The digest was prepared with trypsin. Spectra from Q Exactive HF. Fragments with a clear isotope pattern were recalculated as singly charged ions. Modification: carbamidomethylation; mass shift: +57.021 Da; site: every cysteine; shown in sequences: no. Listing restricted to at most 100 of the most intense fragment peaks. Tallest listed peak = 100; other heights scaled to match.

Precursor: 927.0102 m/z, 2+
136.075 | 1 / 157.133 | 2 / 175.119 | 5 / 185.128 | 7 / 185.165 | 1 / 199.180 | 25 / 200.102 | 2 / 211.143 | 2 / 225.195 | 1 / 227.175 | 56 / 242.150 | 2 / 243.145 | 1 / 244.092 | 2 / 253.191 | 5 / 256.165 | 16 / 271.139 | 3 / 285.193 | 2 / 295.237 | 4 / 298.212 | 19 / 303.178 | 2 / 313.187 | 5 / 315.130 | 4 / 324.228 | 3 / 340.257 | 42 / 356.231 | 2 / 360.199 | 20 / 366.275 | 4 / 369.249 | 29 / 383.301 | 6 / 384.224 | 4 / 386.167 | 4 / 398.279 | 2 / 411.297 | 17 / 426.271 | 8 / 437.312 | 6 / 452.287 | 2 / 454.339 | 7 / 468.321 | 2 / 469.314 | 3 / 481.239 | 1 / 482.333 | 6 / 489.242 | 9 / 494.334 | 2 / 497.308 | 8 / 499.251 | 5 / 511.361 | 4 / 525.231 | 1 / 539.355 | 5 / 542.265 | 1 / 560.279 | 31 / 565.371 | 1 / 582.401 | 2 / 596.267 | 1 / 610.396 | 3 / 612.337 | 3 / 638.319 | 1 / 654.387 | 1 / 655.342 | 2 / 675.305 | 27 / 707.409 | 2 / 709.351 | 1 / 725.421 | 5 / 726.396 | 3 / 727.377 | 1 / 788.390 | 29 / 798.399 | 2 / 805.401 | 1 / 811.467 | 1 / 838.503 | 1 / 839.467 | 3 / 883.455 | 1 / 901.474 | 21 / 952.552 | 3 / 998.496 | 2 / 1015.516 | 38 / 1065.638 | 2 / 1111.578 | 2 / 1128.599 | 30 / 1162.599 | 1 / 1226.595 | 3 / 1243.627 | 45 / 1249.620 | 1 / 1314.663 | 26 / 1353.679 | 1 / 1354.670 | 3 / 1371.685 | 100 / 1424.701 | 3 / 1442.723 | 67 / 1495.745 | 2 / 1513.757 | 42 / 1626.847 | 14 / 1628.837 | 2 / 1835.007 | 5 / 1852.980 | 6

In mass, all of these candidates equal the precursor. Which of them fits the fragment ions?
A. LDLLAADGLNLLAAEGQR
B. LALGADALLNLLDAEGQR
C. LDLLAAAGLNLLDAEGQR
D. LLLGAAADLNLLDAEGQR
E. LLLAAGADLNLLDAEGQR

Option E: LLLAAGADLNLLDAEGQR. Series b and y, matched ions: 5 for A, 18 for B, 14 for C, 23 for D and 26 for E.

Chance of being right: 99%
Marked peaks:
175.119,y1
303.178,y2
360.199,y3
489.242,y4
560.279,y5
675.305,y6
788.390,y7
901.474,y8
1015.516,y9
1128.599,y10
1243.627,y11
1314.663,y12
1371.685,y13
1442.723,y14
1513.757,y15
1626.847,y16
227.175,b2
340.257,b3
411.297,b4
482.333,b5
539.355,b6
610.396,b7
725.421,b8
838.503,b9
952.552,b10
1065.638,b11
542.265,y5-18
883.455,y8-18
998.496,y9-17
1111.578,y10-17
1226.595,y11-17
1353.679,y13-18
1354.670,y13-17
1424.701,y14-18
1495.745,y15-18
707.409,b8-18
199.180,a2
383.301,a4
454.339,a5
511.361,a6
582.401,a7
157.133,LA-28 internal
185.128,LA internal
200.102,AAG internal
244.092,GAD internal
256.165,LAA internal
271.139,AAGA internal
298.212,LLA internal
313.187,LAAG internal
315.130,EGQ internal
369.249,LLAA internal
386.167,AEGQ internal